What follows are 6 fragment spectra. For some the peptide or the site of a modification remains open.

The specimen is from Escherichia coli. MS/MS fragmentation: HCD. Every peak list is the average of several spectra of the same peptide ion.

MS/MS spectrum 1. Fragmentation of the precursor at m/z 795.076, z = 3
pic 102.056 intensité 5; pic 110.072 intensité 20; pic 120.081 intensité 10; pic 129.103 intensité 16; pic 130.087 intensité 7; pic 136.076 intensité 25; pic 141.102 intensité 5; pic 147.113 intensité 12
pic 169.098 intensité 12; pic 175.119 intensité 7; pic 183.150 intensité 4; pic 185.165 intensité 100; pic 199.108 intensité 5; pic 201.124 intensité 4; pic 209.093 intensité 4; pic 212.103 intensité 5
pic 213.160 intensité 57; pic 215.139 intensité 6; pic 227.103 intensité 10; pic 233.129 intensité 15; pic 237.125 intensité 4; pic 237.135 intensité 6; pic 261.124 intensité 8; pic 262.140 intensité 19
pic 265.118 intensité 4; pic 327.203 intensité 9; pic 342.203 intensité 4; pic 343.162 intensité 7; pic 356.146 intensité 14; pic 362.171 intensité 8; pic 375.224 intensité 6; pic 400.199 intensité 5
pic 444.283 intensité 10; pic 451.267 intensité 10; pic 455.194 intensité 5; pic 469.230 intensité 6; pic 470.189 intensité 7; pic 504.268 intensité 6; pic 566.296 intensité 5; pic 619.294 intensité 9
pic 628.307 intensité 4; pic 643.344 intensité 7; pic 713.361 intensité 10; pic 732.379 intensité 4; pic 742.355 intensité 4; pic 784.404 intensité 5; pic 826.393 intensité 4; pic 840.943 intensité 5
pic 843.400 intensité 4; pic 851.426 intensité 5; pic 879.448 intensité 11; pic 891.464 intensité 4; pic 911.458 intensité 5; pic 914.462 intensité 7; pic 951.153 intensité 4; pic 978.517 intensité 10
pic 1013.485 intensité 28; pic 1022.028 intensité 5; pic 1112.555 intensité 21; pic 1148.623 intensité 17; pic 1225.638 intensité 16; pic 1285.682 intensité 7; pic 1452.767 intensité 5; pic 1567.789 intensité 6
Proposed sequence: KQDAIDAVEQHGIVFIDEIDK [very high, 99%]
Explained intensity: 26%
Annotated peaks:
* 110.072 = imm(H)
* 262.140 = y2
* 1148.623 = y10
* 129.103 = y1-H2O
* 147.113 = y1
* 879.448 = y7
* 120.081 = b2-H2O²⁺
* 978.517 = y8
* 619.294 = y5
* 1285.682 = y11
* 130.087 = y1-NH3
* 643.344 = y11²⁺
* 914.462 = y16²⁺
* 504.268 = y4
* 375.224 = y3
* 566.296 = y10-NH3²⁺
* 102.056 = imm(E)
* 732.379 = y6

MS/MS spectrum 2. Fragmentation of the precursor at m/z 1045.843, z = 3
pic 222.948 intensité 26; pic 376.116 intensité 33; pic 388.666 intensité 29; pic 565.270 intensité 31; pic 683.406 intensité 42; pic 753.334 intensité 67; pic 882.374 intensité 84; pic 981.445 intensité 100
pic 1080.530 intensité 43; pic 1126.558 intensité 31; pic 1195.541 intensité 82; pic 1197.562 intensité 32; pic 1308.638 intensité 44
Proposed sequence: VGKEGVITVEDGTGLQDELDVVEGMQFDR [moderate, 70%] / VGKEGVITVEEGSGLENELDVVEGMQFDR [very low, 20%]
Annotated peaks (first sequence):
* 981.445 = y8
* 882.374 = y7
* 1195.541 = y10
* 753.334 = y6
* 1308.638 = y11
* 1080.530 = y9
* 683.406 = b7
* 565.270 = y4

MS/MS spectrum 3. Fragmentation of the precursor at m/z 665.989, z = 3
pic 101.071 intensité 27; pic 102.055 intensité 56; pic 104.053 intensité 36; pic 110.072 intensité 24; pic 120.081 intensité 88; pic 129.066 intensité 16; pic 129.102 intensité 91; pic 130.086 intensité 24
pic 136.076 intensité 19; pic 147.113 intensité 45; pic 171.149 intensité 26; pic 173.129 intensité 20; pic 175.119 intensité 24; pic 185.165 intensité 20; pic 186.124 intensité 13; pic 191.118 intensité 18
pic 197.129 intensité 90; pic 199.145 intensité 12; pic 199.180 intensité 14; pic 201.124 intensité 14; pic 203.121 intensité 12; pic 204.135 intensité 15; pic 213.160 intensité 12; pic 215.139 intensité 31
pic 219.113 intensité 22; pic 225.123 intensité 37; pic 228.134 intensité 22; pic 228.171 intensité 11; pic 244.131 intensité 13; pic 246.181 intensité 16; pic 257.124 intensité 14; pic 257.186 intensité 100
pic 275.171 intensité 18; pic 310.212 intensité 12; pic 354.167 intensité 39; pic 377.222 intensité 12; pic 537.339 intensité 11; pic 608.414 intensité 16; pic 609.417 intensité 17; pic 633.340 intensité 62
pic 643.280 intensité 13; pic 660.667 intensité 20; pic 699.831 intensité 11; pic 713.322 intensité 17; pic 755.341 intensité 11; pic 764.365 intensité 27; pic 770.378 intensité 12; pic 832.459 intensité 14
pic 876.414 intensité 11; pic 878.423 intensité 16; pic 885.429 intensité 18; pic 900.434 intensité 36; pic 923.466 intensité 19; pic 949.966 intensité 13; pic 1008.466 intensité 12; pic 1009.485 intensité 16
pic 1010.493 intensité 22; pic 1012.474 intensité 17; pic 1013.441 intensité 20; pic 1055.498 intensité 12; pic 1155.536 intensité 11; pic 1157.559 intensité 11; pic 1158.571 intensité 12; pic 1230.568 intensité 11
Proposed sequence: EIELADK(carb)FENMGAQMVK [moderate, 80%] / (carb)-EIELADKFENMGAQMVK [very low, 10%]
Same sequence; the site is what is uncertain.
Annotated peaks (first sequence):
* 129.102 = y1-H2O
* 120.081 = imm(F)
* 633.340 = y6
* 102.055 = a1
* 147.113 = y1
* 354.167 = b3-H2O
* 225.123 = b2-H2O
* 104.053 = imm(M)
* 215.139 = a2
* 101.071 = imm(Q)
* 130.086 = y1-NH3
* 246.181 = y2
* 878.423 = y8
* 257.124 = int. GAQ
* 377.222 = y3
* 228.171 = y2-H2O

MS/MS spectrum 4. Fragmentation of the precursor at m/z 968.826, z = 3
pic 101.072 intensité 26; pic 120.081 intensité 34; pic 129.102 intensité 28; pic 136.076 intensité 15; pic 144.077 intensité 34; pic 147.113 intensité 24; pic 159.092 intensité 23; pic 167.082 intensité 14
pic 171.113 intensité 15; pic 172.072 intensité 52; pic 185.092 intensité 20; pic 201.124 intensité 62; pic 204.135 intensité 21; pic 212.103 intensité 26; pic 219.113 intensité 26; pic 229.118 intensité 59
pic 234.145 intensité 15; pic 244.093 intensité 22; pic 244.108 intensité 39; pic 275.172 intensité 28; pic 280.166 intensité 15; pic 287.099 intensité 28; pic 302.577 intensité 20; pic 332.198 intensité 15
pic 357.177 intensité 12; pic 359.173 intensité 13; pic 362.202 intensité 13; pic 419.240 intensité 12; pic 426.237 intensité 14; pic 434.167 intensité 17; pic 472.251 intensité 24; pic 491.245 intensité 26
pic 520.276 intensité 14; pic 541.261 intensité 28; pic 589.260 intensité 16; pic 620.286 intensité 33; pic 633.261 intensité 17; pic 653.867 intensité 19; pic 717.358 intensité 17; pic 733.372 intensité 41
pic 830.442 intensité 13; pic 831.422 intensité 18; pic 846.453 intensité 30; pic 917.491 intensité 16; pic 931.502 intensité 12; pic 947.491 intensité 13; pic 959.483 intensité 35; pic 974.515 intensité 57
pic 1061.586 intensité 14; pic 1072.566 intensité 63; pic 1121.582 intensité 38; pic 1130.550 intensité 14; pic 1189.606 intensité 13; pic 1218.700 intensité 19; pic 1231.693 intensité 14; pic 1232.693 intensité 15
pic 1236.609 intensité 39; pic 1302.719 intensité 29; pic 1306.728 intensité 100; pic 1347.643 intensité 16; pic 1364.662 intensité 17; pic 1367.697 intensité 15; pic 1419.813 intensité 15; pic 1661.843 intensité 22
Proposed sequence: (carb)-QPNFTEKLELPSLQDFGALLEEQSK [moderate, 65%] / QPNFTEK(carb)LELPSLQDFGALLEEQSK [very low, 30%]
Same sequence; the site is what is uncertain.
Annotated peaks (first sequence):
* 974.515 = y9
* 172.072 = b1
* 733.372 = y6
* 1236.609 = y11
* 1121.582 = y10
* 120.081 = imm(F)
* 144.077 = a1
* 620.286 = y5
* 846.453 = y7
* 129.102 = y1-H2O
* 541.261 = int. PSLQD
* 101.072 = imm(Q)
* 491.245 = y4
* 147.113 = y1
* 1661.843 = y15
* 831.422 = y15²⁺
* 717.358 = int. PNFTEK
* 1364.662 = y12
* 1347.643 = y12-NH3
* 917.491 = y8
* 589.260 = int. PNFTE
* 234.145 = y2
* 426.237 = int. PSLQ
* 1130.550 = b9
* 362.202 = y3
* 359.173 = int. PNF
* 357.177 = int. LQD

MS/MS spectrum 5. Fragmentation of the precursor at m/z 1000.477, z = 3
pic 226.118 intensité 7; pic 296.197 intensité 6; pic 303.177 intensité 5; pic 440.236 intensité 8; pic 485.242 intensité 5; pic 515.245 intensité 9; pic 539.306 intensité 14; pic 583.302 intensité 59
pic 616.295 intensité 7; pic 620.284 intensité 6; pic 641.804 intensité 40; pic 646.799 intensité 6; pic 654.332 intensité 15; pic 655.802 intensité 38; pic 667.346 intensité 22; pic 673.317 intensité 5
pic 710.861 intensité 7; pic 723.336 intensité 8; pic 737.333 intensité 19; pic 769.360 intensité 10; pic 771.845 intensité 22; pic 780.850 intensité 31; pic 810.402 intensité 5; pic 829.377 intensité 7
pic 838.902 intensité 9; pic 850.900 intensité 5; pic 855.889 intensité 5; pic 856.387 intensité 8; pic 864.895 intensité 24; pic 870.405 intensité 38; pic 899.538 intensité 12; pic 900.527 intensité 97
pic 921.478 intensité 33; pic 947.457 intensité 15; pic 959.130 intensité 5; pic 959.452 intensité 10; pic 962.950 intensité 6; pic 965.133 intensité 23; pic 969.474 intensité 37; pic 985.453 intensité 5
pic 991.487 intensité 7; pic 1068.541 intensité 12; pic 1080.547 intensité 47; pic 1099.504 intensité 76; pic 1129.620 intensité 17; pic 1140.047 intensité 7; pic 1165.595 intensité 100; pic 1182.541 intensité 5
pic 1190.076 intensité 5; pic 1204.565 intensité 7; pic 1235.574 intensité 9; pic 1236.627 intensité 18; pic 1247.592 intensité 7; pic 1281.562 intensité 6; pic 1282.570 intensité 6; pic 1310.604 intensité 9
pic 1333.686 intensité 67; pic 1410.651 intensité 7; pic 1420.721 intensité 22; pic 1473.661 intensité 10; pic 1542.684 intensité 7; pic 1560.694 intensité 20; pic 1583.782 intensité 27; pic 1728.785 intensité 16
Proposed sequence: VGDKDTGPNTGGM(ox)GA(me3)YSPAPVVTDDVHQR [very high, 99%]
Explained intensity: 48%
Annotated peaks:
* 1165.595 = y10
* 1099.504 = b12
* 1333.686 = y12
* 583.302 = y10²⁺
* 870.405 = y7
* 969.474 = y8
* 1583.782 = y14
* 1420.721 = y13
* 667.346 = y12²⁺
* 1236.627 = y11
* 654.332 = y5
* 539.306 = y4
* 1068.541 = y9
* 769.360 = y6
* 515.245 = b5
* 440.236 = y3
* 616.295 = b6
* 710.861 = y13²⁺
* 296.197 = int. PVV
* 1182.541 = b13-CH4SO
* 673.317 = b7
* 303.177 = y2
* 485.242 = y8²⁺
* 985.453 = b10

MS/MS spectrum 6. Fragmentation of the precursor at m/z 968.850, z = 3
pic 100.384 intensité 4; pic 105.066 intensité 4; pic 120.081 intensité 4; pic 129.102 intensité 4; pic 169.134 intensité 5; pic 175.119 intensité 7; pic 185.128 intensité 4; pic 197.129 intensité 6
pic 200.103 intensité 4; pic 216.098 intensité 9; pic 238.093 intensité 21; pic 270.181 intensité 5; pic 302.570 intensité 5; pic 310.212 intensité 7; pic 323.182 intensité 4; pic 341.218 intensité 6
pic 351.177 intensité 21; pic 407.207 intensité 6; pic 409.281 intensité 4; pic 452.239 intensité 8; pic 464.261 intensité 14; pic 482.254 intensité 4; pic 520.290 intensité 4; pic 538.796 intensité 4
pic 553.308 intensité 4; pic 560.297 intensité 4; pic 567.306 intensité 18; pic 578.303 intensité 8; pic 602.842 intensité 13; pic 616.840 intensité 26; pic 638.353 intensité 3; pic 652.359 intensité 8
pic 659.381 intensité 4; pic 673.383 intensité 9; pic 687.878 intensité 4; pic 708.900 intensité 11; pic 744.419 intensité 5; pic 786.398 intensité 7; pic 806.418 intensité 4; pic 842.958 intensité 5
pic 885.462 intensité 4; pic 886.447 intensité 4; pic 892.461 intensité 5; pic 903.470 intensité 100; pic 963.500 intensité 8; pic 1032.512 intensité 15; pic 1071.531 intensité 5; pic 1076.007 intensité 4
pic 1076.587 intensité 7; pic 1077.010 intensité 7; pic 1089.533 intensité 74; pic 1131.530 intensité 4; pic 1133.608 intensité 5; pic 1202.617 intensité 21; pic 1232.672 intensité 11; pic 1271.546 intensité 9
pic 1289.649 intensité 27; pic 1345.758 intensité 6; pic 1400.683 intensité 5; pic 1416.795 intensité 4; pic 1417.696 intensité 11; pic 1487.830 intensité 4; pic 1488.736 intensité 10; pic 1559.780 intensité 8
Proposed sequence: (carb)-GHIINKGEAIGVIAAQSIGEPGTQLTMR [moderate, 80%] / (carb)-GHLINKGEAIGVIAAQSIGEPGTQLTMR [very low, 15%]
Annotated peaks (first sequence):
* 903.470 = y8
* 1089.533 = y10
* 1289.649 = y12
* 616.840 = b12²⁺
* 351.177 = b3
* 1202.617 = y11
* 238.093 = b2
* 567.306 = b11²⁺
* 1032.512 = y9
* 464.261 = b4
* 1232.672 = b12
* 1417.696 = y13
* 708.900 = b14²⁺
* 1488.736 = y14
* 673.383 = b13²⁺
* 216.098 = int. QS
* 1559.780 = y15
* 452.239 = y8²⁺
* 963.500 = b9
* 578.303 = b5
* 175.119 = y1
* 1076.587 = b10
* 1345.758 = b13
* 341.218 = int. IIN
* 407.207 = y3
* 842.958 = b17-H2O²⁺
* 744.419 = b15²⁺
* 892.461 = b8
* 1400.683 = y13-NH3
* 1133.608 = b11
* 270.181 = int. IGV
* 185.128 = int. AI
* 560.297 = b5-H2O
* 520.290 = y4
* 885.462 = y8-H2O
* 1416.795 = b14
* 806.418 = y7
* 1487.830 = b15
* 323.182 = a3
* 482.254 = b9²⁺
* 200.103 = int. AQ
* 538.796 = b10²⁺